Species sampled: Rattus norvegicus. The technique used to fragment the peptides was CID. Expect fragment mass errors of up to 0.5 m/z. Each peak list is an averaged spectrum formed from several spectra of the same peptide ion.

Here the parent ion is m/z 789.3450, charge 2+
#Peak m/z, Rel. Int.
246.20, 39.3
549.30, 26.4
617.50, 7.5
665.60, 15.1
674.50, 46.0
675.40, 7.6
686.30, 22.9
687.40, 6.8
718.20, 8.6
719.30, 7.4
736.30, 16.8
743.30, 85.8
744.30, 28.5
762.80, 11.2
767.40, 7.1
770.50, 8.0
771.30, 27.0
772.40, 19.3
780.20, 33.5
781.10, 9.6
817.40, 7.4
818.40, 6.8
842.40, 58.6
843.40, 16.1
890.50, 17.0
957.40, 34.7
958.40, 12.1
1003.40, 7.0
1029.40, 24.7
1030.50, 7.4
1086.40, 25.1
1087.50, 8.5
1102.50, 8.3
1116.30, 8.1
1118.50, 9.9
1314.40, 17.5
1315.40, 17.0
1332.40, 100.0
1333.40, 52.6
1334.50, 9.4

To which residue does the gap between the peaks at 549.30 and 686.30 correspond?
A residue mass of 137.06, that of histidine (H), matches the observed gap of 137.00.

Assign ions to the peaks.
246.20 [y_2] | 549.30 [y_5] | 617.50 [y_11(2+)] | 674.50 [y_12(2+)] | 686.30 [y_6] | 687.40 [y_6 iso1] | 718.20 [b_6-H2O] | 736.30 [b_6] | 743.30 [y_7] | 744.30 [y_7 iso1] | 780.20 [parent-H2O(2+)] | 817.40 [b_7-H2O] | 842.40 [y_8] | 843.40 [y_8 iso1] | 957.40 [y_9] | 958.40 [y_9 iso1] | 1029.40 [b_9] | 1030.50 [b_9 iso1] | 1086.40 [y_10] | 1087.50 [y_10 iso1] | 1116.30 [b_10] | 1332.40 [b_12] | 1333.40 [b_12 iso1]

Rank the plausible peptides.
TENFEDVGHSTDAR
Assignment confidence: firm
Also possible: -